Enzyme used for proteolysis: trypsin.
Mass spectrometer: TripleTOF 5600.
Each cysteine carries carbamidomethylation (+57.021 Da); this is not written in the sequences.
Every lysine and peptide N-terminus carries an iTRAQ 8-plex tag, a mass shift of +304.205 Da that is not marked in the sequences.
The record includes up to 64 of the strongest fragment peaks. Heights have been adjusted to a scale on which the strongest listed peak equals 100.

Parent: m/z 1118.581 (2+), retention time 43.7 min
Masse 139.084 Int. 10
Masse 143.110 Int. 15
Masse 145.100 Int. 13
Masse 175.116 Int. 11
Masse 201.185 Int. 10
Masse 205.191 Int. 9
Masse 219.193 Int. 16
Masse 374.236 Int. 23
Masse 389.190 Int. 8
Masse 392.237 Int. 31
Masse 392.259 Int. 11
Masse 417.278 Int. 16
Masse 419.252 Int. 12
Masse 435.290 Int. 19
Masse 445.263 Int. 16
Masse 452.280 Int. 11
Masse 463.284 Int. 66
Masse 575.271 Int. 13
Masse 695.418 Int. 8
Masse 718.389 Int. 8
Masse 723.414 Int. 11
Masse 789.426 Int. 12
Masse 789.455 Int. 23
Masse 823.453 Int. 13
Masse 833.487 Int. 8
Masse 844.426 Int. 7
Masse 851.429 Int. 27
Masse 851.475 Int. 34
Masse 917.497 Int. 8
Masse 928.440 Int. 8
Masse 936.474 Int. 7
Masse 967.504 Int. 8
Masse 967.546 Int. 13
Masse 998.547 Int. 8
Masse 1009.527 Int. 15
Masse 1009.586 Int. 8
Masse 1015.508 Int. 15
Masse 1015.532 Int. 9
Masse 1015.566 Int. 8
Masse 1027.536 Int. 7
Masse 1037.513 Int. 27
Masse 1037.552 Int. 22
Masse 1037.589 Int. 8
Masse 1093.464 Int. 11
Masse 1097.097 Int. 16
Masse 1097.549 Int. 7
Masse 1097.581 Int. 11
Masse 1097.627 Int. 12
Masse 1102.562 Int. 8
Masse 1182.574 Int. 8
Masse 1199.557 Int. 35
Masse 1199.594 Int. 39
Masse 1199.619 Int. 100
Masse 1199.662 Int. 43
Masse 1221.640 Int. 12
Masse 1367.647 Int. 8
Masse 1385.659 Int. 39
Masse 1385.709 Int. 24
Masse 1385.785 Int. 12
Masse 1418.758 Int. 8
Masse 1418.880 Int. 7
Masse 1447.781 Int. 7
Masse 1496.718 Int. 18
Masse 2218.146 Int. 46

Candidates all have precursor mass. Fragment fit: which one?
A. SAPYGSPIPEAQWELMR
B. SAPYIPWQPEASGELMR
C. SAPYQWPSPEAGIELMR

SAPYQWPSPEAGIELMR, option C.

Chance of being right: 99%
Explained peaks:
175.116 y1
419.252 y3
435.290 a2
445.263 b2-18
463.284 b2
718.389 y6
723.414 b4
789.426 y7
851.475 b5
1015.532 y9
1037.552 b6
1102.562 y10
1182.574 y11-17
1199.619 y11
1221.640 b8
1385.709 y12
1496.718 y13-17